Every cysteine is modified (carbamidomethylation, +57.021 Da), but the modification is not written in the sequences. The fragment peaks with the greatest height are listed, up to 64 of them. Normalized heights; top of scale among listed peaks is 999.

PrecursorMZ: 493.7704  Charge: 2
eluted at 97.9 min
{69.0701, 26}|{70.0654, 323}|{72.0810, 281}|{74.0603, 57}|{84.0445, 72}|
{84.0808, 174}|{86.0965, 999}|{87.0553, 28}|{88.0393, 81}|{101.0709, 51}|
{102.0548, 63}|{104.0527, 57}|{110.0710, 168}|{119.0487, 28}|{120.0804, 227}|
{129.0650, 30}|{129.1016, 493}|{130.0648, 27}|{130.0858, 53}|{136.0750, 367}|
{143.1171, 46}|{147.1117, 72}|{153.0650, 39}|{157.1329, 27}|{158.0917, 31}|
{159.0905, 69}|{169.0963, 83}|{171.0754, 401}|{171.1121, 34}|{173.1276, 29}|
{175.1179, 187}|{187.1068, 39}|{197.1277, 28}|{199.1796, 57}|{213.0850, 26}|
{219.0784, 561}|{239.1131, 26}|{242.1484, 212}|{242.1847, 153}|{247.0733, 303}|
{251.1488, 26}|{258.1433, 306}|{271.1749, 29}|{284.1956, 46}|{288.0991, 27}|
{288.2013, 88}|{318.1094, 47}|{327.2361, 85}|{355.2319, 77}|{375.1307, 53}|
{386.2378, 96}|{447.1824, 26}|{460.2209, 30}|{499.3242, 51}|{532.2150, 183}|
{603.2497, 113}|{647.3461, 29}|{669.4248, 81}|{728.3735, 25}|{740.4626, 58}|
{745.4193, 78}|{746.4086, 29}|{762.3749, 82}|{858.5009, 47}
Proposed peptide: DMAGLLKPAA [secure]
Modified residues: none
Formula: C43H75N11O13S
Calculated monoisotopic mass: 985.5267 Da
Error: -0.4 ppm
Matched intensity: 46%
Bonds covered: 6 of 9
Cleavage: one end was not made by the enzyme
Residues the ladder does not order: D1-M2, P8-A10
Ions assigned: imm L/I = 86.0965 | a_2 = 219.0784 | imm P = 70.0654 | y_3 = 258.1433 | b_2 = 247.0733 | internal AGL = 242.1484 | imm K-NH3 = 84.0808 | y_4 = 386.2378 | y_7 = 669.4248 | a_1 = 88.0393 | internal AGLL = 355.2319 | y_8 = 740.4626 | imm M = 104.0527 | b_4 = 375.1307 | y_5 = 499.3242 | b_3 = 318.1094 | internal GLL = 284.1956

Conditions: This sample is of Mus musculus origin. Recorded for this sample: treatment: proximity labeling with Lamp1 bait. Digestion was done with trypsin. Fragment spectra were generated by HCD and measured on Q Exactive.